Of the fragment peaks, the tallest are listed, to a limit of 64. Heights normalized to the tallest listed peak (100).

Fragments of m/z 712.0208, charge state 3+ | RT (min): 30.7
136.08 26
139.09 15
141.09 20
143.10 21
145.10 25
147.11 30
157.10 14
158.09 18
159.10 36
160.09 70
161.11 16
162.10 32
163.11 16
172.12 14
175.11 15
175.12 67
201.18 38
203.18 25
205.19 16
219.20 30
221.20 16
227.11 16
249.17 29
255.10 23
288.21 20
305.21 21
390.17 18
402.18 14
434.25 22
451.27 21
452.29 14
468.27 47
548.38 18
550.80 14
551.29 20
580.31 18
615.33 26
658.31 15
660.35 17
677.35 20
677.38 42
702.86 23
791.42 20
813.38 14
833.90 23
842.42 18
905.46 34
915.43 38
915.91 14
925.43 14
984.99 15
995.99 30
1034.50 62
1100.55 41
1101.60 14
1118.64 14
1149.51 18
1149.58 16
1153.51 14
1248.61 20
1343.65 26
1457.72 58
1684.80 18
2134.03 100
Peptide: (itraq8)-YFDRVDENNPEYLR
Conf.: 99%
PTMs: an iTRAQ 8-plex tag on the N-terminus
Formula: C88[13C]7H140N25[15N]O30
Monoisotopic mass: 2133.0434 Da
Explained intensity: 42%
Source protein: Alpha-adducin (Add1, Q9QYC0)
Position in protein: 24-37
Protein's organism: Mus musculus
Measured neutral mass: 2133.041 Da
Ions assigned:
136.08,imm. Y
158.09,y1-NH3
175.12,y1
288.21,y2
434.25,y3-NH3
451.27,y3
468.27,b1
550.80,b6 2+
580.31,y4
615.33,b2
660.35,y5-NH3
677.35,y5
702.86,y11 2+
791.42,y6
833.90,y13 2+
842.42,b11 2+
905.46,y7
915.43,b12-NH3 2+
1034.50,y8
1100.55,b6
1149.51,y9
1248.61,y10
1343.65,b8
1457.72,b9

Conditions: Species sampled: Mus musculus. Sample conditions: material: cultured fibroblast cells; time: 24 h treatment; medium: DMEM with 10% fetal bovine serum; mixed in run: normal NIH-3T3 and Ras-transformed NIH-3T3 cells treated with vehicle (DMSO), geldanamycin, PU-H71 or pochoxime A. Proteolytic enzyme: trypsin. Recorded on TripleTOF 5600.